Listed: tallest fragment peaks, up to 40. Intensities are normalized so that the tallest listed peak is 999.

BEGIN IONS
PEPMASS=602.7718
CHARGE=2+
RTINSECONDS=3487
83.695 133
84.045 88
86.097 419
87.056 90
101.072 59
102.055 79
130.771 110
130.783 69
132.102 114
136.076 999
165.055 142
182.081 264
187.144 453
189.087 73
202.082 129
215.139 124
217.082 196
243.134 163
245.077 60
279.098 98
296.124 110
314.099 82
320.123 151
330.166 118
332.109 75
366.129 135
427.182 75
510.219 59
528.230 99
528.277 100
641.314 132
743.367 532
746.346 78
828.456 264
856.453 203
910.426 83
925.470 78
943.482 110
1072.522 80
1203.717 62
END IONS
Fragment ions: 182.081: y1, 296.124: y2, 215.139: b2, 330.166: b3, 279.098: y2-NH3, 366.129: y3-NH3, 528.230: b5-H2O, 641.314: b6-H2O, 187.144: a2, 189.087: int ES-CO, 202.082: int SN, 217.082: int ES, 245.077: int DE, 314.099: int DES-H2O, 332.109: int DES, 84.045: immonium E-H2O, 86.097: immonium L/I, 87.056: immonium N, 102.055: immonium E, 136.076: immonium Y
Matches: {"TLDESIYSNY": "secure, 99%"}
Formula: C53H77N11O21
Calculated mass: 1203.5295 Da
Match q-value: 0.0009
Taxon: Homo sapiens
Neutral mass: 1203.529 Da

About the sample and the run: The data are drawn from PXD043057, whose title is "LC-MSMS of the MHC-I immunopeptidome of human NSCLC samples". Sample from Homo sapiens. Experimental condition: material: lung tumor tissue; clinical group: non-small cell lung carcinoma; extract: MHC class I immunoprecipitation (W6/32), eluted peptides. No protease was used to prepare these peptides. The peptides were measured on orbitrap.